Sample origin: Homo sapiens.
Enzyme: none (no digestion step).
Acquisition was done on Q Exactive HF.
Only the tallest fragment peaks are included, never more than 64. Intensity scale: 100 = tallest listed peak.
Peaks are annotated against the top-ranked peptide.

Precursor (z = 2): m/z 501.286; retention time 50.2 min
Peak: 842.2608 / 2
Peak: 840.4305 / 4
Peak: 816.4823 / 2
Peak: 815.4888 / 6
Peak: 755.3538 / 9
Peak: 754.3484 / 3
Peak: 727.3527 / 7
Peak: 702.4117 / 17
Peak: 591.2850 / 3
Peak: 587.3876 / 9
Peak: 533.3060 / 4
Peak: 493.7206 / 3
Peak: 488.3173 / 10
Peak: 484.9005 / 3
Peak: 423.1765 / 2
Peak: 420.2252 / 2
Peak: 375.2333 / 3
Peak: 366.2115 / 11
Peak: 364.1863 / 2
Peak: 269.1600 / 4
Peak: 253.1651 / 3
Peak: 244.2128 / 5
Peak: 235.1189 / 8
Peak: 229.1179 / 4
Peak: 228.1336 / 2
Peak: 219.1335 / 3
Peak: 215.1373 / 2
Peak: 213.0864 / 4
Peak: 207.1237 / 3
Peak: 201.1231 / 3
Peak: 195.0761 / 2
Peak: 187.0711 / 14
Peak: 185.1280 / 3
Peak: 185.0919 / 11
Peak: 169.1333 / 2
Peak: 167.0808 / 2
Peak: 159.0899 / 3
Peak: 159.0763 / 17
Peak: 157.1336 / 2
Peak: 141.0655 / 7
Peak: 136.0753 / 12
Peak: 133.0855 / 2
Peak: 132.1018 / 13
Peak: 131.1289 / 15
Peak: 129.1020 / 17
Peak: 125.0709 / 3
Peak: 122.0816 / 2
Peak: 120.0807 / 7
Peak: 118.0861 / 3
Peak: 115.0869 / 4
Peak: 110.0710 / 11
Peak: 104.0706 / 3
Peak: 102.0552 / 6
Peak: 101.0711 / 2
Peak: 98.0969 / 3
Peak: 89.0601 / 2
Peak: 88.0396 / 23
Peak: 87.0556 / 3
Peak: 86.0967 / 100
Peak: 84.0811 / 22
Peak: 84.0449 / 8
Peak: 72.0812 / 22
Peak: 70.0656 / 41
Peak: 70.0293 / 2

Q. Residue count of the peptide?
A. The peptide is 9 residues long.

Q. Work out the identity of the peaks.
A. {"72.0812": "imm(V)", "84.0449": "imm(E-H2O)", "86.0967": "imm(L/I)", "88.0396": "imm(D)", "102.0552": "imm(E)", "132.1018": "y1+", "159.0763": "a2+", "187.0711": "b2+", "201.1231": "y2-H2O+", "219.1335": "y2+", "229.1179": "internal LD", "375.2333": "y3+", "488.3173": "y4+", "587.3876": "y5+", "702.4117": "y6+", "815.4888": "y7+"}

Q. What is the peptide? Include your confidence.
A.
  GELDVLRSL	99%

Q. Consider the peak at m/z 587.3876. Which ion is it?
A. That peak, m/z 587.3876, is y5+: the last 5 residues (VLRSL), charge 1+.

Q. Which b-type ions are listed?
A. b2.

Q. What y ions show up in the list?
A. y1, y2, y3, y4, y5, y6 and y7.